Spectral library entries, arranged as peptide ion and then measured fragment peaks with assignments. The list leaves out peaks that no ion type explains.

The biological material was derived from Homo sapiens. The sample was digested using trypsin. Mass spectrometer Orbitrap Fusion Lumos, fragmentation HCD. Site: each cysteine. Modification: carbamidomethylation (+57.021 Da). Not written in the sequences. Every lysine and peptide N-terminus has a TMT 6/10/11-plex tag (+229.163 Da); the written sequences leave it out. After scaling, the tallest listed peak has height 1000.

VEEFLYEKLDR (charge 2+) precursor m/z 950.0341
120.081   77 (imm(F))
136.075   67 (imm(Y))
175.119   412 (y1)
230.170   1000 (intact tag)
301.246   189 (a1)
329.238   264 (b1)
430.293   81 (a2)
458.282   201 (b2)
559.326   146 (a3)
587.322   110 (b3)
656.875   96 (y8++)
734.389   113 (b4)
760.487   161 (y4)
847.473   107 (b5)
862.981   425 (b10++)
941.025   280 (precursor-H2O++)
941.525   412 (precursor-NH3++)
1139.597   136 (b7)
1165.674   147 (y7)
1312.753   114 (y8)
1441.775   156 (y9)
1570.833   266 (y10)
1724.973   113 (b10)
Certainty: 99%

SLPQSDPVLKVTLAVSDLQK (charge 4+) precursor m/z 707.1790
169.133   142 (internal-PV-CO)
197.128   85 (internal-PV)
201.123   63 (internal-VT)
226.118   102 (internal-PQ)
230.170   394 (intact tag)
244.158   55 (y2-NH3++)
286.176   44 (internal-TLA)
317.202   135 (b1)
376.276   790 (y1)
402.292   78 (a2)
428.178   82 (internal-PQSD)
430.287   822 (b2)
457.331   54 (internal-KV)
471.353   51 (internal-LK)
486.326   70 (y2-H2O)
487.310   185 (y2-NH3)
504.335   845 (y2)
570.417   93 (internal-VLK)
617.419   370 (y3)
655.398   172 (b4)
667.471   166 (internal-PVLK)
671.462   78 (internal-LKVT)
732.447   307 (y4)
742.435   113 (b5)
762.464   269 (b10++)
766.539   112 (internal-PVLKV)
811.998   174 (b11++)
819.478   635 (y5)
830.527   117 (y11++)
839.452   55 (b6-H2O)
840.439   46 (b6-NH3)
853.517   202 (b12-H2O++)
857.457   1000 (b6)
862.522   243 (b12++)
867.586   54 (internal-PVLKVT)
887.073   90 (y12++)
918.549   186 (y6)
919.064   226 (b13++)
954.586   449 (b14++)
985.127   178 (y14++)
989.579   109 (y7)
1004.117   103 (b15++)
1053.576   94 (b8)
1096.630   43 (b17-NH3++)
1102.661   48 (y8)
1105.146   207 (b17++)
Certainty: 99%

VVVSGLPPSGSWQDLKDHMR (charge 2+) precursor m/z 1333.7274
175.119   220 (y1)
230.170   504 (intact tag)
301.245   171 (a1)
306.160   131 (y2)
329.239   383 (b1)
428.309   540 (b2)
443.217   560 (y3)
527.377   287 (b3)
614.401   192 (b4)
653.409   129 (b5-H2O)
671.430   1000 (b5)
756.522   460 (a6)
784.513   829 (b6)
932.972   162 (y14-H2O++)
941.975   777 (y14++)
1028.597   228 (y6)
1103.604   277 (b17-H2O++)
Certainty: 99%